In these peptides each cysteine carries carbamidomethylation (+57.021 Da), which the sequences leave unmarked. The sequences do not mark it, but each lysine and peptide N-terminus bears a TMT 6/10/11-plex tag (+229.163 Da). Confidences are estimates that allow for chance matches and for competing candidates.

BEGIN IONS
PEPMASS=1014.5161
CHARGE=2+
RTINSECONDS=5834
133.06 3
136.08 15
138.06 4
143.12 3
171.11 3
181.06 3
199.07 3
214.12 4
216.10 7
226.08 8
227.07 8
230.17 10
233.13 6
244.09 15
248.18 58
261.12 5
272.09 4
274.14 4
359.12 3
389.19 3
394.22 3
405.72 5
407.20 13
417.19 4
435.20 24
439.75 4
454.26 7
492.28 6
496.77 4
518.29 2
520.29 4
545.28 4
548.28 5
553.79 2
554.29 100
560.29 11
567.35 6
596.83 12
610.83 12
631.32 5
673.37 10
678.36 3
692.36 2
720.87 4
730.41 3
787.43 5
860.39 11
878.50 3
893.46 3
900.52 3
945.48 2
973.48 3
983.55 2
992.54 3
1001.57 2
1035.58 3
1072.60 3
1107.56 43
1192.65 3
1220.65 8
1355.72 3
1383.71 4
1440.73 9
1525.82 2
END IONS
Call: SHLYGITAVYPYCPTG (prob. 0.80)
Fragment matches:
  136.08 imm. Y
  230.17 cleaved tag
  274.14 y3
  454.26 b2
  567.35 b3
  730.41 b4
  787.43 b5
  900.52 b6
  983.55 b7-H2O
  1001.57 b7
  1072.60 b8

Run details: Source species: Mus musculus. The sample: material: spinal cord, Triton X-100 insoluble fraction; extract: 0.5% Triton X-100 insoluble fraction. Enzyme: trypsin. Spectra from Orbitrap Fusion Lumos.